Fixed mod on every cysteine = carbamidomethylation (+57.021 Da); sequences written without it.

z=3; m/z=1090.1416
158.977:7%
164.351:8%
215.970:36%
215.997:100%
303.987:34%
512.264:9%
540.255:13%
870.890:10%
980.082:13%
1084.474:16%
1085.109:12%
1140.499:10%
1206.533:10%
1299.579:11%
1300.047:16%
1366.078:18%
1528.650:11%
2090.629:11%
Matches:
1. MTVAHMWFDNQIHEADTTENQSGTSFDR (confidence 0.60)
Neutral mass: 3267.403 Da
Interpreted peaks: 512.264 = a(5)+; 540.255 = b(5)+; 870.890 = b(14)++; 1084.474 = p-NH3+++; 1140.499 = y(10)+; 1206.533 = y(21)++; 1299.579 = y(22)++; 1528.650 = y(14)+

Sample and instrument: The sample was prepared from Danio rerio. Sample details: material: photoreceptor outer segments (retina); genotype: bbs1 knockout; time: adult, 5 months; extract: sucrose gradient enriched outer segments. The digestion used trypsin. The fragmentation method was HCD, and the measurements were made on Q Exactive HF.